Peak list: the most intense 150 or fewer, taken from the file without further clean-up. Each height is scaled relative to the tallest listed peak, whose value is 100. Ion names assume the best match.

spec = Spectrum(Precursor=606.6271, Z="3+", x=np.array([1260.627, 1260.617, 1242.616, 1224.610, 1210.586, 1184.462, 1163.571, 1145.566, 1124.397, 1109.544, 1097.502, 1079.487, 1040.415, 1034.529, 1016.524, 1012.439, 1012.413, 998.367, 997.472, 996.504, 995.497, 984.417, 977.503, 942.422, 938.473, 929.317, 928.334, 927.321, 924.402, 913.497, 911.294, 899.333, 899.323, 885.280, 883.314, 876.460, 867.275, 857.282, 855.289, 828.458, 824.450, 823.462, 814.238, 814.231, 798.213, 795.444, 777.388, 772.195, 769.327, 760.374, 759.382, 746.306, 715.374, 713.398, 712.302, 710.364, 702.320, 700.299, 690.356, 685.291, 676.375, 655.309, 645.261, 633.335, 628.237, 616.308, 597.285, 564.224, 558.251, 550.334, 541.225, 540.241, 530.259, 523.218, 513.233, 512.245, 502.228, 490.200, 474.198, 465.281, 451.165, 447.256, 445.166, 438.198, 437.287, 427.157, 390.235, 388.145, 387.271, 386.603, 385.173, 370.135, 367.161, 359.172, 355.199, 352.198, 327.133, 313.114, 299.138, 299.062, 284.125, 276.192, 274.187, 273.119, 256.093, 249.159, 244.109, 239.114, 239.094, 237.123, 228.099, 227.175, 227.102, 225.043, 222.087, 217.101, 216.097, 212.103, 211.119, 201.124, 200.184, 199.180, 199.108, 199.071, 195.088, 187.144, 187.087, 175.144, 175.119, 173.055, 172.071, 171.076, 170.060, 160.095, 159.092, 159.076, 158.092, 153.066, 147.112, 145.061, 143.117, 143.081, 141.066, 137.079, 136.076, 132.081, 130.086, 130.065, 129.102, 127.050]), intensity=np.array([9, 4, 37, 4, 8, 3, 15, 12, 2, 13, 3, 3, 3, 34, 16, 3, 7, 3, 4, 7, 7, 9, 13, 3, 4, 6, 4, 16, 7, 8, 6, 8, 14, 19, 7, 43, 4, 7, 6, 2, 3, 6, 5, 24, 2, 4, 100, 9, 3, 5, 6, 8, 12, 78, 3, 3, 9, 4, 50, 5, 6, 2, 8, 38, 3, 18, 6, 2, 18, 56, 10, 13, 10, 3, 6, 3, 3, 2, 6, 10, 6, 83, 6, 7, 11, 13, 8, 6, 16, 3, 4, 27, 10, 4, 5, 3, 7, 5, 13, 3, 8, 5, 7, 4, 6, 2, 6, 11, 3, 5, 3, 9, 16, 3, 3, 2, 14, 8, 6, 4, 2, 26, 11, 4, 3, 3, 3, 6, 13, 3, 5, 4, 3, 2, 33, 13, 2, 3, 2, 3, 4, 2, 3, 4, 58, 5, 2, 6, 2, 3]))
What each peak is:
175.119  y1
274.187  y2
387.271  y3
550.334  y4
713.398  y5
876.460  y6
977.503  y7
1034.529  y8
1163.571  y9
1260.627  y10
388.145  b3
445.166  b4
558.251  b5
655.309  b6
942.422  b9
158.092  y1-NH3
1016.524  y8-H2O
1145.566  y9-H2O
1242.616  y10-H2O
256.093  b2-H2O
370.135  b3-H2O
427.157  b4-H2O
540.241  b5-H2O
541.225  b5-NH3
924.402  b9-H2O
159.076  a1
530.259  a5
284.125  int. PEG
385.173  int. PEGT
490.200  int. YYY
136.076  imm. Y
137.079  imm. Y M+1
Putative peptide: E[+57.0215]SNGLPEGTYYYIVR
Chance of being right: 0.55
Other possibilities: [+57.0215]-ESNGLPEGTYYYIVR [0.15]
The peaks do not settle the modification site.
Observed mass: 1816.859 Da

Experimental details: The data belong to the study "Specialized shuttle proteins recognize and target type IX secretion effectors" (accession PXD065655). organism=Flavobacterium johnsoniae. Sample conditions: strain: CJ1827 (streptomycin-resistant derivative of ATCC 17061); material: cell lysate; medium: Casitone Yeast Extract (CYE); extract: anti-GFP co-immunoprecipitation after DSSO cross-linking. Enzymatic digestion was performed using trypsin. Instrument for these spectra: Q Exactive Plus. Note that fragments of known charge are reported as if singly charged.